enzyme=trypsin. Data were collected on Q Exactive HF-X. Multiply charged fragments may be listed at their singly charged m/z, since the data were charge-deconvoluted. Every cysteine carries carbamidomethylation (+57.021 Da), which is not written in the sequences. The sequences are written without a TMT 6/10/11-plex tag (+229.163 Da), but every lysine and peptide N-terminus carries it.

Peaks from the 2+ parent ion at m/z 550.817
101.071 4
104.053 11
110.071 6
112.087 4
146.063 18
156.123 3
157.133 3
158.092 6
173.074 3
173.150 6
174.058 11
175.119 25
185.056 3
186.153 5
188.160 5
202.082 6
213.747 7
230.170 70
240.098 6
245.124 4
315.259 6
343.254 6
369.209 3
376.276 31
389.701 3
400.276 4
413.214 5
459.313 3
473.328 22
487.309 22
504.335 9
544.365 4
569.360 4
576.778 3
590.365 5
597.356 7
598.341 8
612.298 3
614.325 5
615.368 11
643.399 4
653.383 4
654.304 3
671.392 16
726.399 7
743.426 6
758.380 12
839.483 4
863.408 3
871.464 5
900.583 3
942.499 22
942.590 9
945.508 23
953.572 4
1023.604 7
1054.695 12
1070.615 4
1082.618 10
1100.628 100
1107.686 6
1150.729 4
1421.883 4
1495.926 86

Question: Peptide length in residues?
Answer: 9 amino acid residues.

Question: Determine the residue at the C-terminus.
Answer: The residue is arginine (R).

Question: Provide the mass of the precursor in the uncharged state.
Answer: By the relation M = (m/z − 1.00728) × 2, M is 1099.619 Da.

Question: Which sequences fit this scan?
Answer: LGSPSPASR
Match confidence: very strong, 99%

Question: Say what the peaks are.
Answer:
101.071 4 ?
104.053 11 ?
110.071 6 ?
112.087 4 imm(R-17)
146.063 18 ?
156.123 3 ?
157.133 3 ?
158.092 6 y1-17
173.074 3 ?
173.150 6 ?
174.058 11 ?
175.119 25 y1
185.056 3 ?
186.153 5 ?
188.160 5 ?
202.082 6 ?
213.747 7 ?
230.170 70 whole tag
240.098 6 ?
245.124 4 y2-17
315.259 6 a1
343.254 6 b1
369.209 3 ?
376.276 31 ?
389.701 3 ?
400.276 4 b2
413.214 5 y4-17
459.313 3 a3
473.328 22 ?
487.309 22 b3
504.335 9 ?
544.365 4 ?
569.360 4 ?
576.778 3 ?
590.365 5 ?
597.356 7 ?
598.341 8 ?
612.298 3 ?
614.325 5 y6
615.368 11 ?
643.399 4 a5
653.383 4 b5-18
654.304 3 ?
671.392 16 b5
726.399 7 ?
743.426 6 ?
758.380 12 y8
839.483 4 b7
863.408 3 ?
871.464 5 ?
900.583 3 ?
942.499 22 ?
942.590 9 ?
945.508 23 ?
953.572 4 ?
1023.604 7 ?
1054.695 12 ?
1070.615 4 ?
1082.618 10 ?
1100.628 100 prec
1107.686 6 ?
1150.729 4 ?
1421.883 4 ?
1495.926 86 ?

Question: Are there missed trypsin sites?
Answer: No.

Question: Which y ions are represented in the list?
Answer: y1, y6 and y8.

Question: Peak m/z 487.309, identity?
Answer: m/z 487.309 is identified as b3, representing the first 3 residues (LGS), charge 1+.

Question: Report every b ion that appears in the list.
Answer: b1, b2, b3, b5 and b7.